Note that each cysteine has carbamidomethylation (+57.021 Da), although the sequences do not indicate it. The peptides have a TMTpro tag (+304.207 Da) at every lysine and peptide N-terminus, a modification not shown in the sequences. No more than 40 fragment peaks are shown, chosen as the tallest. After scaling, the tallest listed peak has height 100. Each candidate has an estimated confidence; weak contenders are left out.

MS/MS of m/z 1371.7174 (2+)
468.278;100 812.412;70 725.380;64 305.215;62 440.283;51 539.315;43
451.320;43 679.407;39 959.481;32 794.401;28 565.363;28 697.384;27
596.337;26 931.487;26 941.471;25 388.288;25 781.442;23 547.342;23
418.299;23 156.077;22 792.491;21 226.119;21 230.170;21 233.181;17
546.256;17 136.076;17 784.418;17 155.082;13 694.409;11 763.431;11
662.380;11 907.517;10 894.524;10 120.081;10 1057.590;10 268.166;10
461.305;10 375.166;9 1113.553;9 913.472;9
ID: YAGESFPGIYDALFDINNK (99%)
PTMs: only the fixed ones
Molecular formula: C115[13C]14H190N24[15N]4O37
Precursor mass error: +0.2 ppm
Cleavages seen: 12 of 18
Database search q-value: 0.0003
Protein match: Glutamate carboxypeptidase 2 (Folh1, P70627)
Position in protein: 702-720
Observed mass: 2741.420 Da
Residues the ladder does not order: P7-G8, I9-F14
Peak assignments: F immonium (120.081); Y immonium (136.076); PG internal (155.082); PGI internal (268.166); intact tag (305.215); a1 (440.283); y1 (451.320); b1 (468.278); b2 (539.315); PGIYD internal (546.256); y2 (565.363); b3 (596.337); y3-17 (662.380); y3 (679.407); a4 (697.384); b4 (725.380); a5 (784.418); y4 (792.491); b5-18 (794.401); b5 (812.412); y5 (907.517); a6 (931.487); b6-18 (941.471); b6 (959.481); b8 (1113.553)

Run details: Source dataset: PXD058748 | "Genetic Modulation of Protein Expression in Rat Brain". Material from Rattus norvegicus was analysed. The digest was prepared with trypsin. Mass spectrometer Orbitrap Fusion, fragmentation HCD.